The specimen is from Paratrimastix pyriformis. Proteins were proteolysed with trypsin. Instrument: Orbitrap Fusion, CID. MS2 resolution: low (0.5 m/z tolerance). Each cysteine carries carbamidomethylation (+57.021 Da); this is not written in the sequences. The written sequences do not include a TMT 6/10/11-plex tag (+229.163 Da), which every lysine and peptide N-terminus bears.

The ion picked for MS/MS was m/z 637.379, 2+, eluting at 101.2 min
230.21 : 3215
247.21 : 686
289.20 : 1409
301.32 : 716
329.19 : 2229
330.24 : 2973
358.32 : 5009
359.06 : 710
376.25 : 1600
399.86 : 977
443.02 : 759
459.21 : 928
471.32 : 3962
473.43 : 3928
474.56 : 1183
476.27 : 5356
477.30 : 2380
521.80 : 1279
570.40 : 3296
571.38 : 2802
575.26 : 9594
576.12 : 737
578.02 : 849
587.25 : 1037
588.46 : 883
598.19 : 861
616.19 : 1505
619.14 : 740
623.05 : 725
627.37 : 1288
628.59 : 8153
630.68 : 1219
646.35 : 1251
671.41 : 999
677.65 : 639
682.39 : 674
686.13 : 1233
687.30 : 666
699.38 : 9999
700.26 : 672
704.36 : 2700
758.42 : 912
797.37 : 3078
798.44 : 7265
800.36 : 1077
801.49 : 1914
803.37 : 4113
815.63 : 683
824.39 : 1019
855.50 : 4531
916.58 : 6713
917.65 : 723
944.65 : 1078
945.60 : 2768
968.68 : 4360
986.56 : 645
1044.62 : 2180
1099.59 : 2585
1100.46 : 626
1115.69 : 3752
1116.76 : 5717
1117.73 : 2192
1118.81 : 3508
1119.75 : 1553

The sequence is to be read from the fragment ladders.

The 2+ precursor at m/z 637.379 corresponds to a neutral mass of 1272.743 Da.

y series, C-terminal end first, starting from the mass of water plus a proton (19.018):
y(n) 476.27: +457.25 = a gap, not read here
y(n) 575.26: +98.99 = V
y(n) 704.36: +129.10 = E
y(n) 803.37: +99.01 = V
y(n) 916.58: +113.21 = L/I
Intact peptide (MH+) less the final y ion: 357.17 = Q with the terminal +229.16

Reading the b ions from the N-terminus, with a proton (1.007) as the start:
b1 358.32: +357.31 = Q with the terminal +229.16
b2 471.32: +113.00 = L/I
b3 570.40: +99.08 = V
b4 699.38: +128.98 = E
b5 798.44: +99.06 = V
b6 855.50: +57.06 = G
b7 968.68: +113.18 = L/I
b8 1099.59: +130.91 = M
Taking water and the last b ion from MH+ leaves 156.15 = R

Match: QLVEVGLMR, calculated mass 1272.743 Da. These steps cannot tell L from I.

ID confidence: 99%
Peak labels:
* 476.27 = y4
* 575.26 = y5
* 704.36 = y6
* 803.37 = y7
* 916.58 = y8
* 358.32 = b1
* 471.32 = b2
* 570.40 = b3
* 699.38 = b4
* 798.44 = b5
* 855.50 = b6
* 968.68 = b7
* 1099.59 = b8
* 289.20 = y2-NH3
* 682.39 = b4-NH3
* 330.24 = a1
* 671.41 = a4
* 459.21 = y4-NH3 or y8(2+)
* 628.59 = precursor-H2O(2+)
* 576.12 = y5 13C
* 700.26 = b4 13C
* 917.65 = y8 13C
* 1100.46 = b8 13C